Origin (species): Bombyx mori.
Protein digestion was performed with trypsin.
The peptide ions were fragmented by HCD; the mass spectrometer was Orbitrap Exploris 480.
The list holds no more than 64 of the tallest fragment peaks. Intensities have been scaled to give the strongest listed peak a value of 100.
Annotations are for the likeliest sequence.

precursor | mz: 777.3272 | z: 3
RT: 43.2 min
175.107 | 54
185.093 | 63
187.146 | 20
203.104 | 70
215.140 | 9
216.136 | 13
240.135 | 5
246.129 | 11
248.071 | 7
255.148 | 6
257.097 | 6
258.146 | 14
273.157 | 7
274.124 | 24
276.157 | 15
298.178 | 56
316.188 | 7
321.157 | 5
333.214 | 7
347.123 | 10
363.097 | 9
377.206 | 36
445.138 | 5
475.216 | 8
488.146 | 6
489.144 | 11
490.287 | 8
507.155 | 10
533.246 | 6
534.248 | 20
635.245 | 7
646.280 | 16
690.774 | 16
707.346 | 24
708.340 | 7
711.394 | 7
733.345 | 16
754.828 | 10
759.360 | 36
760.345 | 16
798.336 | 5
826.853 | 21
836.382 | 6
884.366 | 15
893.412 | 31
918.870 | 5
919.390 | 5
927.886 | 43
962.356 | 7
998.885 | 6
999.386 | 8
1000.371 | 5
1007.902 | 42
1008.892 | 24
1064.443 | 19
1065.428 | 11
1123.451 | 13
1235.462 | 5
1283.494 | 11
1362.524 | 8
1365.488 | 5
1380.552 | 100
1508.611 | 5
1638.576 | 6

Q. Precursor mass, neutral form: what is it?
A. 2328.960 Da, the result of (m/z minus 1.00728) times 3.

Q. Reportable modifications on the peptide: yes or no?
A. Yes, the peptide bears carbamidomethylation on C4, carbamidomethylation on C11, deamidation on N13 and carbamidomethylation on C17.

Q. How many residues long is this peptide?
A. A total of 21 residues.

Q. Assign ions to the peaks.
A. 276.157 -> y_2, 377.206 -> y_3, 490.287 -> y_4, 707.346 -> y_6, 836.382 -> y_7, 893.412 -> y_8, 1123.451 -> y_10, 1283.494 -> y_11, 1380.552 -> y_12, 690.774 -> y_12^2, 754.828 -> y_13^2, 798.336 -> y_14^2, 826.853 -> y_15^2, 884.366 -> y_16^2, 927.886 -> y_17^2, 1007.902 -> y_18^2, 1064.443 -> y_19^2, 203.104 -> b_2, 316.188 -> b_3, 258.146 -> y_2-H2O, 1362.524 -> y_12-H2O, 918.870 -> y_17-H2O^2, 998.885 -> y_18-H2O^2, 999.386 -> y_18-NH3^2, 185.093 -> b_2-H2O, 298.178 -> b_3-H2O, 175.107 -> a_2, 187.146 -> internal TL-CO, 215.140 -> internal TL, 216.136 -> internal SK, 246.129 -> internal LC[Carbamidomethyl]-CO, 248.071 -> internal C[Carbamidomethyl]S, 255.148 -> internal GSK-H2O, 273.157 -> internal GSK, 274.124 -> internal LC[Carbamidomethyl], 347.123 -> internal SDGS, 363.097 -> internal C[Carbamidomethyl]SD, 488.146 -> internal PC[Carbamidomethyl]DN[Deamidated]

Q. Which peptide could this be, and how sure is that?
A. TTLC[Carbamidomethyl]SDGSKPC[Carbamidomethyl]DN[Deamidated]GEGC[Carbamidomethyl]ITEK
Match confidence: strong

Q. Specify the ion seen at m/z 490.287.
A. The peak at m/z 490.287 is the ion y_4, which here means the last 4 residues (ITEK), charge 1+.

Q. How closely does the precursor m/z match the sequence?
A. Since the calculated m/z is 777.3242, the error works out to +3.8 ppm.